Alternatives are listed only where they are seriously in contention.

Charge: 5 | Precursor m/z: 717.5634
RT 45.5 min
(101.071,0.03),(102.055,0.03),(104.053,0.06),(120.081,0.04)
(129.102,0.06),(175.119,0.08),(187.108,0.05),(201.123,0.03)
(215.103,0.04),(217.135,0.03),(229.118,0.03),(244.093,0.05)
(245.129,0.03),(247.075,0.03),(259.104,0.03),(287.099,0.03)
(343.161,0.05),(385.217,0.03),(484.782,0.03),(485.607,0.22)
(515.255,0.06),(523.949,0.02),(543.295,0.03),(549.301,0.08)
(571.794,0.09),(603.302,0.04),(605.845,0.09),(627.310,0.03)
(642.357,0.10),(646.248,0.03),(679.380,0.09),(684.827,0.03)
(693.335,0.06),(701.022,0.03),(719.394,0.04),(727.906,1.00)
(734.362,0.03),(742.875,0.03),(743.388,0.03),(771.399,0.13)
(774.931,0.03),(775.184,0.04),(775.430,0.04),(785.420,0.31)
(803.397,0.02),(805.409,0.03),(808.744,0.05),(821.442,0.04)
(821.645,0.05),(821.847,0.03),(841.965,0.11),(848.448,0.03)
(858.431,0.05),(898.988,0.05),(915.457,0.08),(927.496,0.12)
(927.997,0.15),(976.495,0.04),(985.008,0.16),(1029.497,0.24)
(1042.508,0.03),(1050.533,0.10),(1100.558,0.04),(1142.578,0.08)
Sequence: DLRTGVESGNIQDVMDGNLDPFIEAMLRGHKR 99%
Molecular formula: C151H247N47O50S2
Precursor error: +3.8 ppm
Explained intensity: 87%
Bonds covered: 22 of 31
Protein: Peptide chain release factor 2 (prfB, B2UMD9)
Location: 296-327
Species: Akkermansia muciniphila
Order taken from the database: D1-L2, T4-G5, Q12-D13, A25-K31
Explained peaks: y12^2 727.906, y13^2 785.420, b10 1029.497, y12^3 485.607, y17^2 985.008, y16^2 isotope 927.997, b7 771.399, y16^2 927.496, y14^2 841.965, y18^2 1050.533, b6 642.357, y11^2 679.380, y10^2 605.845, b11^2 571.794, b11 1142.578, y1 175.119, b9 915.457, y9^2 549.301, b13^2 693.335, imm. M 104.053, b10^2 515.255, int. DV-28 187.108, int. QD 244.093, int. QDV 343.161, y15^2 898.988, b8 858.431, y17-17^2 976.495, imm. F 120.081, int. DV 215.103, y12-17^2 719.394, int. PF-28 217.135, b14^2 742.875, b3 385.217, b13-17^2 684.827, b14-17^2 734.362, a2 201.123, b12-17^2 627.310, b2 229.118, int. SGN 259.104, imm. E 102.055, imm. Q 101.071, b5 543.295, int. PF 245.129, int. MD 247.075, y8^2 484.782, int. DGN 287.099, y13^3 523.949

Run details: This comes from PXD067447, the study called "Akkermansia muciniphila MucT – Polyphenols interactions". The sample was taken from Akkermansia muciniphila ATCC BAA-835. Recorded for this sample: strain: MucT (ATCC BAA-835); material: cells; medium: basal medium; treatment: vehicle control; time: 12 h. The protein sample was treated with trypsin for digestion. Which instrument and fragmentation? Orbitrap Exploris 480 and HCD.